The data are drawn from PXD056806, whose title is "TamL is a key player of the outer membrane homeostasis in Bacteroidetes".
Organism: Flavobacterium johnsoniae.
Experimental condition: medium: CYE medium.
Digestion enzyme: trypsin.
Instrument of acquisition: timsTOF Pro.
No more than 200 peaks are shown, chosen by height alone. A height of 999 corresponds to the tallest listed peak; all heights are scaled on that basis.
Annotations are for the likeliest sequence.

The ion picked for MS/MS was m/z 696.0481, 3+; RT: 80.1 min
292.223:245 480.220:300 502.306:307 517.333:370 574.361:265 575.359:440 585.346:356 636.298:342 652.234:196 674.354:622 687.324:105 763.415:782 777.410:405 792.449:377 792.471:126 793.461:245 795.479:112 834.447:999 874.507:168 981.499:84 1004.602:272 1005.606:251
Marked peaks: 517.333 [y5+] | 574.361 [y6+ +G] | 792.471 [y8+ +AF] | 480.220 [b4+] | 763.415 [b7+ +GLL] | 834.447 [b8+ +A] | 674.354 [b13-H2O++]
Peptide matches:
1. HENVGLLAYSPLAFGVLTGK	fairly high
Calculated monoisotopic mass: 2085.1259 Da; Intensity explained: 47%; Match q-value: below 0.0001; Source protein: Protein tas (SAMN05444388_10822, A0A1M5R730); Measured neutral mass: 2085.122 Da; Stretches of unproven order: H1-V4, G5-L7, Y9-L12, A13-F14, V16-K20